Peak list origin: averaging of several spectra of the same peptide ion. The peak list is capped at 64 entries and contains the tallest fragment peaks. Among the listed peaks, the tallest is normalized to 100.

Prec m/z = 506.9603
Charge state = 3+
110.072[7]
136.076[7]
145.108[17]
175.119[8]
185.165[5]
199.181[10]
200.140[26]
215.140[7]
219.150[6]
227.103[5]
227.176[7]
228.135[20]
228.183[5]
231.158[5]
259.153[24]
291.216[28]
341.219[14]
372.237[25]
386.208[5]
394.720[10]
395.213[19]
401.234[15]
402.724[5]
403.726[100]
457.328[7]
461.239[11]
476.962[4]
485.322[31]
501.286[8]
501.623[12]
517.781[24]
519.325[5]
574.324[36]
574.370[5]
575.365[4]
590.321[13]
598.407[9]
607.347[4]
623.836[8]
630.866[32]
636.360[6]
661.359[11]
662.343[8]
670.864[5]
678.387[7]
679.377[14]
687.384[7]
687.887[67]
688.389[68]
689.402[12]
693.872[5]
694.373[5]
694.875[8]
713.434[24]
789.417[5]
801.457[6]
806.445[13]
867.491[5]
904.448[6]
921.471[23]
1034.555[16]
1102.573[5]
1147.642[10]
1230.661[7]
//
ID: (+144.10)-NLLIDQAC(+57.02)RK(+144.10) - confident
Molecular formula: C59[13C]6H115N19[15N]2O18S; Theoretical neutral mass: 1517.8592 Da; Backbone bonds with an ion: 8 of 9; Order not shown by the fragments: C8-R9
Peak labels:
291.216,y1
607.347,y3
678.387,y4
806.445,y5
403.726,y5 2+
921.471,y6
461.239,y6 2+
1034.555,y7
517.781,y7 2+
1147.642,y8
574.324,y8 2+
630.866,y9 2+
259.153,b1
372.237,b2
485.322,b3
598.407,b4
713.434,b5
590.321,y3-NH3
661.359,y4-NH3
789.417,y5-NH3
395.213,y5-NH3 2+
904.448,y6-NH3
231.158,a1
457.328,a3
501.286,precursor-NH3 3+
199.181,LL-CO internal
227.176,LL internal
145.108,tag ion
501.623,precursor-NH3 3+ M+1

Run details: Taxonomy: Plasmodium falciparum. The data were collected using HCD fragmentation.